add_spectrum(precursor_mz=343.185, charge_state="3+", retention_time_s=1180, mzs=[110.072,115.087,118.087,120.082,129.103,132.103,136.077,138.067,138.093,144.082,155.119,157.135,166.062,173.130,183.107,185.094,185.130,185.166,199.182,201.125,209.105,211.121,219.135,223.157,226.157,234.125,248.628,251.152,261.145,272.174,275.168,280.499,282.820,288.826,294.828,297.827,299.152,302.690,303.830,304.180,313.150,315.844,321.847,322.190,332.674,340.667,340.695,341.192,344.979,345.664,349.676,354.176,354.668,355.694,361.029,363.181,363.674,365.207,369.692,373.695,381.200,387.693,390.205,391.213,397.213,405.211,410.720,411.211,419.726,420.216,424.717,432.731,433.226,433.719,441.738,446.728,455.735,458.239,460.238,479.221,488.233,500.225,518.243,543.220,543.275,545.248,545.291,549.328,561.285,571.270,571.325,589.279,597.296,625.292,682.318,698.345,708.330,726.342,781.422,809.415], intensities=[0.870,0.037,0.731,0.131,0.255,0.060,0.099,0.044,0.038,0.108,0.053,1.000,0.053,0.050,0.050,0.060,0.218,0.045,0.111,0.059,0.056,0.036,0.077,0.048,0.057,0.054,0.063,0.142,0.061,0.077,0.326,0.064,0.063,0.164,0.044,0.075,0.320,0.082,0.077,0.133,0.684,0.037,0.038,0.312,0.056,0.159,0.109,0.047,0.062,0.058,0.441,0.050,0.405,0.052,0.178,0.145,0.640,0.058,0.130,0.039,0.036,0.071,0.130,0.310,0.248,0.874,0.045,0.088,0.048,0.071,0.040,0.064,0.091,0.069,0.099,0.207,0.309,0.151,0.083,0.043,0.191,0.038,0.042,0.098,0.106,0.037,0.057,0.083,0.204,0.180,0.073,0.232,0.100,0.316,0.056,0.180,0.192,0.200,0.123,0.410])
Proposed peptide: ALHARMETV
Reliability: very likely, 95%
Chemical formula: C43H74N14O13S
Monoisotopic mass: 1026.5280 Da
Matched intensity: 38%
Bond coverage: 5 of 8
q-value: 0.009
Protein: RNA polymerase II elongation factor ELL2 (ELL2, O00472)
Position in protein: 557-565
Organism: Homo sapiens
Labelled peaks: 118.09 y1; 219.14 y2; 479.22 y4; 185.13 b2; 322.19 b3; 549.33 b5; 275.17 b5(2+); 809.42 b7; 405.21 b7(2+); 455.74 b8(2+); 201.13 y2-18; 304.18 b3-18; 446.73 b8-18(2+); 157.14 a2; 781.42 a7; 365.21 HAR internal; 488.23 ARME internal; 518.24 RMET internal; 110.07 Imm-H

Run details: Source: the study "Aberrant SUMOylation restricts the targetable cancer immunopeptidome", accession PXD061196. Species sampled: Homo sapiens. Experimental condition: strain: Karpas-1106P; material: cells (cell line); health: primary mediastinal large B-cell lymphoma; extract: HLA class-I bound peptides (W6/32 immunopurification). No protease digestion was performed before the peptides were measured. Acquisition: HCD on Q Exactive.